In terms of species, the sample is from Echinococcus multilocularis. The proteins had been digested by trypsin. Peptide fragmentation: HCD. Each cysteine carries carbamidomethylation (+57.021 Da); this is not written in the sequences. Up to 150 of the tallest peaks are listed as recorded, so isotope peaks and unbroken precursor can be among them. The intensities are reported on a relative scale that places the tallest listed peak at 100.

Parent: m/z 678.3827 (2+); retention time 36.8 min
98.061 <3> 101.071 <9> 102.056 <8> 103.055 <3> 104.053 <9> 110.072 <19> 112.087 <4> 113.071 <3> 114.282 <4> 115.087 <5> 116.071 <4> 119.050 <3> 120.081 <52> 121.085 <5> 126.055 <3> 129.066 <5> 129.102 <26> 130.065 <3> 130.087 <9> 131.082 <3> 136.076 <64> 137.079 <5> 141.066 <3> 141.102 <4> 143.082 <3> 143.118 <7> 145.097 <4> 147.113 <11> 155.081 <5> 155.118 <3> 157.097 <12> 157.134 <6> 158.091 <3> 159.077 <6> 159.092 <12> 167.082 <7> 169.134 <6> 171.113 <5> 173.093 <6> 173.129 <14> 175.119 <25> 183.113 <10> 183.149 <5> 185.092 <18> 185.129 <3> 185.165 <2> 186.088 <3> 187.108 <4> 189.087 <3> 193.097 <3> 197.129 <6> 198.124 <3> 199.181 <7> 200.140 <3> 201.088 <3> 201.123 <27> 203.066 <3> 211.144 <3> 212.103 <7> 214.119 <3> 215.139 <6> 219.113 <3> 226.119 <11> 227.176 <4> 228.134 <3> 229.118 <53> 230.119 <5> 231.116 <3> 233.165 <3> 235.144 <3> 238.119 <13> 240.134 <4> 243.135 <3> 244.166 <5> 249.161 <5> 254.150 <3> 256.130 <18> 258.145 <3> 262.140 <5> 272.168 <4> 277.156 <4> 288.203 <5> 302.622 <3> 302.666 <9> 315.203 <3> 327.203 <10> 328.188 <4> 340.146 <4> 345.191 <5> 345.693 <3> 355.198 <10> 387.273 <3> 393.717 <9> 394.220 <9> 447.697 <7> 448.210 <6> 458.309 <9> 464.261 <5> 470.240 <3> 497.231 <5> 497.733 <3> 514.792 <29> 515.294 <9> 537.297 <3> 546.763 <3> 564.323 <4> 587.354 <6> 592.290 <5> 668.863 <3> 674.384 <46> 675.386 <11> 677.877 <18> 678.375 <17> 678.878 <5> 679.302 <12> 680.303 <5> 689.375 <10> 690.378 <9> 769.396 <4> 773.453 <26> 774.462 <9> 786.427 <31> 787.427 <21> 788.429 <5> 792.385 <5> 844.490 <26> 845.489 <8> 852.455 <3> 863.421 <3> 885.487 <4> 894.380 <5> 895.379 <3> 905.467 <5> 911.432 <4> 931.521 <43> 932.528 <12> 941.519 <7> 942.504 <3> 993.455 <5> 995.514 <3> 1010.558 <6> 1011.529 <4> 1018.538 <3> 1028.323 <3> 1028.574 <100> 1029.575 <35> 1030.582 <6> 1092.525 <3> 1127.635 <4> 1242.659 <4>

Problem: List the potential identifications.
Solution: IDVPSAVSEAVLR
Estimated probability: 99%

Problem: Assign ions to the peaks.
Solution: {"1028.574": "y10", "229.118": "b2", "674.384": "y6", "931.521": "y9", "1029.575": "y10 isotope", "514.792": "y10++", "201.123": "a2", "844.490": "y8", "773.453": "y7", "175.119": "y1", "256.130": "int. PSA", "238.119": "int. PSA-H2O", "932.528": "y9 isotope", "675.386": "y6 isotope", "355.198": "int. VPSA", "458.309": "y4", "515.294": "y10++ isotope", "774.462": "y7 isotope", "102.056": "imm. E", "845.489": "y8 isotope", "587.354": "y5", "1030.582": "y10 2nd isotope", "1010.558": "y10-H2O", "288.203": "y2", "230.119": "b2 isotope", "112.087": "imm. R-NH3", "1242.659": "y12", "328.188": "b3", "240.134": "int. SAV-H2O", "1127.635": "y11", "564.323": "y11++", "258.145": "int. SAV", "158.091": "y1-NH3", "387.273": "y3"}

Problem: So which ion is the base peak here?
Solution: Ion y10 is the peak at m/z 1028.574: the last 10 residues (PSAVSEAVLR), charge 1+.

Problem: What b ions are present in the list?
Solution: b2 and b3.